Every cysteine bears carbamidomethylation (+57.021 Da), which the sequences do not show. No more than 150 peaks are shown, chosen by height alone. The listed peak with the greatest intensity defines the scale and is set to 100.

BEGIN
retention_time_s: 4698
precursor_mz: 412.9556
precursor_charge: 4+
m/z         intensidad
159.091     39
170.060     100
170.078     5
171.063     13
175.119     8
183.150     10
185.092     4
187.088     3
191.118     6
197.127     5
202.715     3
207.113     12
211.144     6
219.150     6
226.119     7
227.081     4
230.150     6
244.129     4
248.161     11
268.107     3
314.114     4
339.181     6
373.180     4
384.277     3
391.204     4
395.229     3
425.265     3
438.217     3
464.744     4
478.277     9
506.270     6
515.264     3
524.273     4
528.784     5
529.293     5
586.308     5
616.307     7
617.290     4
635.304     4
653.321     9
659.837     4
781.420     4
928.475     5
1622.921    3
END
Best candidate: WGSFDKFKEEFTK, very high, 99%
Theoretical neutral mass: 1647.7933 Da; Mass error: -0.0 ppm; Bonds covered: 9 of 12; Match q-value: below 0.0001; Species: Cupriavidus metallidurans
Marked peaks: immonium W = 159.091; y2-H2O = 230.150; y2 = 248.161; y6^2+ = 391.204; y3 = 395.229; y7^2+ = 464.744; y4-H2O = 506.270; y4 = 524.273; y8^2+ = 528.784; y9^2+ = 586.308; y5-H2O = 635.304; y5 = 653.321; y10^2+ = 659.837; y6 = 781.420; y7 = 928.475

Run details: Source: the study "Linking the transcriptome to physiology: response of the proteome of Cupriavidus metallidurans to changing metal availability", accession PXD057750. This one is from Cupriavidus metallidurans CH34. The sample: medium: Tris-buffered mineral salt medium with sodium gluconate. Proteins were proteolysed with trypsin. The spectra come from Orbitrap Exploris 480, and fragmentation was by HCD.